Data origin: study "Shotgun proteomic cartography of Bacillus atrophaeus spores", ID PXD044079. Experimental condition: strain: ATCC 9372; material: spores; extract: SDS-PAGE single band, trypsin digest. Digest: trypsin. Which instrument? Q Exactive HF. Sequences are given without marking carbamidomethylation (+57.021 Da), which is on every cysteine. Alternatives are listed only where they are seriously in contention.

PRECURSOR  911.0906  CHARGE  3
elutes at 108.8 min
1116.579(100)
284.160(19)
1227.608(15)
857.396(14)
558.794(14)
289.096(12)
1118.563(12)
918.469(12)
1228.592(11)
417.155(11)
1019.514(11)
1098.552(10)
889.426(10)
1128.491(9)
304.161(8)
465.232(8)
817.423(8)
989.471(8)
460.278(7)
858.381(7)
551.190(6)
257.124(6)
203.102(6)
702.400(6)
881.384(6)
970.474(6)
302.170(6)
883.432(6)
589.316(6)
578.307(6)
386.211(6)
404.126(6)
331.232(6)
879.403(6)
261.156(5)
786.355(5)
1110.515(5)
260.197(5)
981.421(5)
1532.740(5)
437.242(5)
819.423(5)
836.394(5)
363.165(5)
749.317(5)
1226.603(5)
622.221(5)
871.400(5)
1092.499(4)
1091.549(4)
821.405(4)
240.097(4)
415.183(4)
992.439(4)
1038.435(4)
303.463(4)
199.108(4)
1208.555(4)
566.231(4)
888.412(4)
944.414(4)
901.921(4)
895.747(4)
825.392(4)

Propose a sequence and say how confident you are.
TTVYICENFACQQPTTDIEEAIK (very high, 99%)

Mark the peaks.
{"y(2)": 260.197, "y(3)": 331.232, "y(4)": 460.278, "y(5)": 589.316, "y(6)": 702.400, "y(7)": 817.423, "y(8)": 918.469, "y(9)": 1019.514, "y(10)": 1116.579, "y(10)²⁺": 558.794, "y(13)": 1532.740, "b(2)": 203.102, "b(3)": 302.170, "b(4)": 465.232, "b(5)": 578.307, "b(8)": 981.421, "b(9)": 1128.491, "y(10)-H2O": 1098.552, "y(11)-H2O": 1226.603, "y(11)-NH3": 1227.608, "b(3)-H2O": 284.160, "internal PT": 199.108, "internal QQ": 257.124, "internal CQ": 289.096, "internal PTTD": 415.183, "internal CQQ": 417.155, "internal CENF": 551.190}

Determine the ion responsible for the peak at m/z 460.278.
m/z: 460.278 | Ion: y(4) | Description: the last 4 residues (EAIK), charge 1+

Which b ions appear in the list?
b2, b3, b4, b5, b8 and b9.

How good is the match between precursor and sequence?
The theoretical m/z is 911.0912, which gives an error of -0.6 ppm.

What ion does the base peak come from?
At m/z 1116.579: y(10), corresponding to the last 10 residues (PTTDIEEAIK), charge 1+.